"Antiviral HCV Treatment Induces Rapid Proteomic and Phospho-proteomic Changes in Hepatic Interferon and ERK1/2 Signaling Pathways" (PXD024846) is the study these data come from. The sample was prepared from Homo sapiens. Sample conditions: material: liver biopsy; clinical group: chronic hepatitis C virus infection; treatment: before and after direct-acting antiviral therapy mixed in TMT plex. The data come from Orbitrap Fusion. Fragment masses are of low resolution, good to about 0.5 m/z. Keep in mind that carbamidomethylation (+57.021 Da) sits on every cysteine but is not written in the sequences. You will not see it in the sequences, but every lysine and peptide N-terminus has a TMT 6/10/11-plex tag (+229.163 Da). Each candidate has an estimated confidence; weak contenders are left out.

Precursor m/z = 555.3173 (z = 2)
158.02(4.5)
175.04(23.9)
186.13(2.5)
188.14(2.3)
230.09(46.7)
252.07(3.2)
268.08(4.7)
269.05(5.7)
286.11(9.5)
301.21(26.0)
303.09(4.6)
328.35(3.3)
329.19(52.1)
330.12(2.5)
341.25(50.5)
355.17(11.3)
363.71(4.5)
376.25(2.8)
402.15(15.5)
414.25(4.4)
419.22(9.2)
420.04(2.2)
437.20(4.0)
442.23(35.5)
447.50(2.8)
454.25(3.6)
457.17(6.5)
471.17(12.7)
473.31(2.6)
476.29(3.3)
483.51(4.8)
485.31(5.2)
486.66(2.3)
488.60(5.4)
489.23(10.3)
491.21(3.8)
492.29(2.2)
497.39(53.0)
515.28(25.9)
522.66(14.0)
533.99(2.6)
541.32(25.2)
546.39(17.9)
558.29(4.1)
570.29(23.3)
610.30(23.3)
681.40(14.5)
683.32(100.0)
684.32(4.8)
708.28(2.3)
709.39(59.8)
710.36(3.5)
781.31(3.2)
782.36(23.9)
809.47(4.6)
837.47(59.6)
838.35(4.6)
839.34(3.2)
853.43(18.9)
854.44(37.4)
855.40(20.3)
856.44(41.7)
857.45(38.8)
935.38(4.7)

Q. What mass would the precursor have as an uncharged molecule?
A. 1108.620 Da, the result of (m/z minus 1.00728) times 2.

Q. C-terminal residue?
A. R, that is, arginine.

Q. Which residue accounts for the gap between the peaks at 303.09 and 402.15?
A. The interval measures 99.06 and matches valine (V), residue mass 99.07.

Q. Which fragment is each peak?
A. 175.04 = y1 +R; 303.09 = y2 +Q; 402.15 = y3 +V; 781.31 = y6 +IVS[Phospho]; 329.19 = b1 +V; 442.23 = b2 +I; 541.32 = b3 +V; 708.28 = b4 +S[Phospho]; 935.38 = b6 +VQ; 158.02 = y1-NH3; 286.11 = y2-NH3; 471.17 = y4-H3PO4; 570.29 = y5-H3PO4; 683.32 = y6-H3PO4; 610.30 = b4-H3PO4; 709.39 = b5-H3PO4; 837.47 = b6-H3PO4; 301.21 = a1; 414.25 = a2; 546.39 = prec-H2O++; 684.32 = y6-H3PO4 13C; 710.36 = b5-H3PO4 13C; 838.35 = b6-H3PO4 13C

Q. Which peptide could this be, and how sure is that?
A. VIVS[Phospho]VQR
How sure: 99%

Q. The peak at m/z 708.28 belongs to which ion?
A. The signal at m/z 708.28 is annotated b4: the first 4 residues (VIVS), charge 1+.

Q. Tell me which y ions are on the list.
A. y1, y2, y3 and y6.